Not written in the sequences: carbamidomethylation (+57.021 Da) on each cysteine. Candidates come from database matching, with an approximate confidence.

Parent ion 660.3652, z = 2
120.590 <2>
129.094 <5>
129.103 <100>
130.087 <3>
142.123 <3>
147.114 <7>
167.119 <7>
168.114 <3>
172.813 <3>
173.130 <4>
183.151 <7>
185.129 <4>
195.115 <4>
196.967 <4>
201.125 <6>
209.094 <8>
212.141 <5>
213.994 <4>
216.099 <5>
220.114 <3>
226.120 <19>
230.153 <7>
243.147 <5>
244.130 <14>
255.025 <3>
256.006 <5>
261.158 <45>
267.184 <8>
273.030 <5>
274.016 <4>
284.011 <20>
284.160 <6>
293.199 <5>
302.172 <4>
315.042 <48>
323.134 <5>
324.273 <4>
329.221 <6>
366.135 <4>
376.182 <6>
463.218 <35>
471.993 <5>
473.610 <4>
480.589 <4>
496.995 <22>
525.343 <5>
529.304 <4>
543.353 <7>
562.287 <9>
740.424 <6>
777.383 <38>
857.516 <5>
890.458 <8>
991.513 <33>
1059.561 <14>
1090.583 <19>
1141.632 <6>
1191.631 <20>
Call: KTVTISQVSDNK - 99%
Precursor mass error: +5.0 ppm
Explained intensity: 61%
Bond coverage: 10 of 11
Species: Homo sapiens
Fragment ions: 129.103 is y1-18; 261.158 is y2; 777.383 is y7; 463.218 is y4; 991.513 is y9; 1191.631 is y11; 1090.583 is y10; 244.130 is y2-17; 562.287 is y5; 890.458 is y8; 230.153 is b2; 543.353 is b5; 147.114 is y1; 201.125 is int TV; 284.160 is int TVT-18; 329.221 is b3; 376.182 is y3; 857.516 is b8; 212.141 is b2-18; 243.147 is y2-18; 216.099 is int SQ; 525.343 is b5-18; 173.130 is int TV-28; 302.172 is int TVT; 130.087 is y1-17

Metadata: In terms of species, the sample is from Homo sapiens. These are HCD spectra.